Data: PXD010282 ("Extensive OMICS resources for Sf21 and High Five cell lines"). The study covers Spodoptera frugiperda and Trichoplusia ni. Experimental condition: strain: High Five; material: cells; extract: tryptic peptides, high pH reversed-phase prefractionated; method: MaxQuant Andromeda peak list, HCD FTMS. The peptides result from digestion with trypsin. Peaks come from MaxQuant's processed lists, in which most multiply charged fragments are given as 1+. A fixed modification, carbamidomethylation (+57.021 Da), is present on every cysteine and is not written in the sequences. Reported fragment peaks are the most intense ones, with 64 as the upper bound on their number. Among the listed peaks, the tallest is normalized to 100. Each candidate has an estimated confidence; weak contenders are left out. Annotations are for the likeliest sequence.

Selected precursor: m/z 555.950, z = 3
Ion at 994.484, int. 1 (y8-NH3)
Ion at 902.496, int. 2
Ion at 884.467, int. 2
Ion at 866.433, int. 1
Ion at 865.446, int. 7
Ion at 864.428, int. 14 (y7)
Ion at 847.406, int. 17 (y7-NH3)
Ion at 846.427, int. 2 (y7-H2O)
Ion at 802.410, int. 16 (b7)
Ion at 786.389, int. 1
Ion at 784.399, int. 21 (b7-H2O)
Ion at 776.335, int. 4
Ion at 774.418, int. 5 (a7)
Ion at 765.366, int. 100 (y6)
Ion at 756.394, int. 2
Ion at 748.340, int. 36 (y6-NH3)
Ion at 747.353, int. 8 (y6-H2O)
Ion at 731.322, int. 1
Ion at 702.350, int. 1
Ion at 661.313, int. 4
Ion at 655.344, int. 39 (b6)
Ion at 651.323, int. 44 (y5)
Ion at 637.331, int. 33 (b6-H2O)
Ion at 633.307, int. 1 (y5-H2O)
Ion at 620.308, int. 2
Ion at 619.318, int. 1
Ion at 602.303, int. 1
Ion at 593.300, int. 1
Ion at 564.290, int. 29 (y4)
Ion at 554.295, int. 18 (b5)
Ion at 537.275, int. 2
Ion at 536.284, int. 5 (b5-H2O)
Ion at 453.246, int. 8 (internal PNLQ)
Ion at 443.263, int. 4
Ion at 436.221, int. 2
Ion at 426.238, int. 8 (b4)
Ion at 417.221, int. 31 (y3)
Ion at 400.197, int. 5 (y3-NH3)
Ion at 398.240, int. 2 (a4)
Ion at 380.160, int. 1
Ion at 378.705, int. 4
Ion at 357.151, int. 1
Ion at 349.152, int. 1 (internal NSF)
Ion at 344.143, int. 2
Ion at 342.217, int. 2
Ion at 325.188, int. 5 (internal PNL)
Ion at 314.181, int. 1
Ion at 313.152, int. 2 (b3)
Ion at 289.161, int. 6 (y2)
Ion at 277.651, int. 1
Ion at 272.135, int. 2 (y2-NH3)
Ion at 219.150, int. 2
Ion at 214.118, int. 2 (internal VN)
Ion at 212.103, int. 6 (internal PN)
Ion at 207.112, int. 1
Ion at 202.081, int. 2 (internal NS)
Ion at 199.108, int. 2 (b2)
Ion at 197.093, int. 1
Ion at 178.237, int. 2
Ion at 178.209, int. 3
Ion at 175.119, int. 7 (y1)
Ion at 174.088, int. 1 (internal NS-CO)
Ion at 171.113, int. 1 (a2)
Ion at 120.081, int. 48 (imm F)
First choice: TPNLQTFVNSFQNR
Probability: 98%
Modifications: none
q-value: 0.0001
Measured neutral mass: 1664.828 Da